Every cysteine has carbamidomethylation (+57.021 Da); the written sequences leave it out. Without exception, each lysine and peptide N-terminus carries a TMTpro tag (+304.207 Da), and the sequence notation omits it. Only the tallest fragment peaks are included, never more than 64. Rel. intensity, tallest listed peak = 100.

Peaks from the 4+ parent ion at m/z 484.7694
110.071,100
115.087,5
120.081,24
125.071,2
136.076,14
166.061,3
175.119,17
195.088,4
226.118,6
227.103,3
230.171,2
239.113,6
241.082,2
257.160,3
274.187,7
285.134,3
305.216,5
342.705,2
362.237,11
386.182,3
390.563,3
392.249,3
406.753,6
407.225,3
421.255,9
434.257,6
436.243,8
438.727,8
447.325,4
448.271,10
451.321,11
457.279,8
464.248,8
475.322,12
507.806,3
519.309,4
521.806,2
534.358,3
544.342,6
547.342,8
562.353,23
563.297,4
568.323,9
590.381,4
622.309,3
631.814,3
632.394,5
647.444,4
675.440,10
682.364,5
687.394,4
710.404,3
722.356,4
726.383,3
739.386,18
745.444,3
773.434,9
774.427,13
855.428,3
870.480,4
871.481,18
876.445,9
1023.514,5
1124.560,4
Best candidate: GLSIHTFHGNFFVR (prob. 0.99)
Modified residues: only the fixed ones; Chemical formula: C85[13C]7H135N23[15N]2O21; Mass error: +2.3 ppm; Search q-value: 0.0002; Protein: Protein transport protein Sec24A (SEC24A, O95486); Protein positions: 756-769; Species: Homo sapiens; Measured neutral mass: 1935.048 Da
Fragment matches:
110.071,100 <imm H>
115.087,5 <?>
120.081,24 <imm F>
125.071,2 <?>
136.076,14 <?>
166.061,3 <?>
175.119,17 <y1>
195.088,4 <int. HG>
226.118,6 <?>
227.103,3 <?>
230.171,2 <?>
239.113,6 <int. HT>
241.082,2 <?>
257.160,3 <y2-NH3>
274.187,7 <y2>
285.134,3 <int. FH>
305.216,5 <intact tag>
342.705,2 <?>
362.237,11 <b1>
386.182,3 <int. HTF>
390.563,3 <?>
392.249,3 <?>
406.753,6 <b5(2+)>
407.225,3 <?>
421.255,9 <y3>
434.257,6 <?>
436.243,8 <?>
438.727,8 <y7(2+)>
447.325,4 <a2>
448.271,10 <b6-H2O(2+)>
451.321,11 <?>
457.279,8 <b6(2+)>
464.248,8 <?>
475.322,12 <b2>
507.806,3 <?>
519.309,4 <?>
521.806,2 <b7-H2O(2+)>
534.358,3 <a3>
544.342,6 <b3-H2O>
547.342,8 <?>
562.353,23 <b3>
563.297,4 <?>
568.323,9 <y4>
590.381,4 <?>
622.309,3 <y10-H2O(2+)>
631.814,3 <?>
632.394,5 <?>
647.444,4 <a4>
675.440,10 <b4>
682.364,5 <y5>
687.394,4 <?>
710.404,3 <?>
722.356,4 <y6-NH3>
726.383,3 <?>
739.386,18 <y6>
745.444,3 <?>
773.434,9 <?>
774.427,13 <?>
855.428,3 <?>
870.480,4 <?>
871.481,18 <?>
876.445,9 <y7>
1023.514,5 <y8>
1124.560,4 <y9>

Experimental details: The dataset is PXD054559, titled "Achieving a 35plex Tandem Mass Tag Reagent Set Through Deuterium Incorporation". Sample organism: Homo sapiens. Experimental condition: material: cells. Digest: trypsin. Method used for fragmentation: HCD.